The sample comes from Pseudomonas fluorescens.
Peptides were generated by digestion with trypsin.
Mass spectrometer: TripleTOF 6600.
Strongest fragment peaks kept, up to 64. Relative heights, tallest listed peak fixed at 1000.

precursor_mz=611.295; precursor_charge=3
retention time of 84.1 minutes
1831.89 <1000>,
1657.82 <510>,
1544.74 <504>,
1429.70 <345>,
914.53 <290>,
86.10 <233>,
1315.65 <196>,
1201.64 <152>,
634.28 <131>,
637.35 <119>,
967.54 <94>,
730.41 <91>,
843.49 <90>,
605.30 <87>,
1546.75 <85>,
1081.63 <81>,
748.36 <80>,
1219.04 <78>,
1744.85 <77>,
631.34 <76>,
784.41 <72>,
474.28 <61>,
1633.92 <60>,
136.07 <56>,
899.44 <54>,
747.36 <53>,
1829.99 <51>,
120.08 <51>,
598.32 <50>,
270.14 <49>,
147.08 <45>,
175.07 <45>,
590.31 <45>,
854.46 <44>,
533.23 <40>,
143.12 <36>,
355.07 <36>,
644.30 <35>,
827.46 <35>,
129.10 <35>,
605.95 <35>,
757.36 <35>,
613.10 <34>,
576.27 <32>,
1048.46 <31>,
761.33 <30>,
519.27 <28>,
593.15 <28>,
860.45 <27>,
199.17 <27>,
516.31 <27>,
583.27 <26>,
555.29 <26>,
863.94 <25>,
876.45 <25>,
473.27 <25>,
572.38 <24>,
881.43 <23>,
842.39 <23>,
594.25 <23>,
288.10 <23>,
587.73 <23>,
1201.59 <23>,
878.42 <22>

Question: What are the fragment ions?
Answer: 1657.82 y_12, 1544.74 y_11, 1429.70 y_10, 86.10 imm(L/I), 1315.65 y_9, 637.35 y_4, 605.30 precursor-H2O 3+, 1744.85 y_13, 784.41 y_5, 474.28 y_3, 136.07 imm(Y), 899.44 y_6, 120.08 imm(F), 270.14 b_3-H2O, 147.08 a_2, 175.07 b_2, 1048.46 b_9, 519.27 y_7-H2O 2+, 881.43 y_6-H2O, 1201.59 y_8-NH3

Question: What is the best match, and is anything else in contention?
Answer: SSLDNPYRDFYIWR [0.99]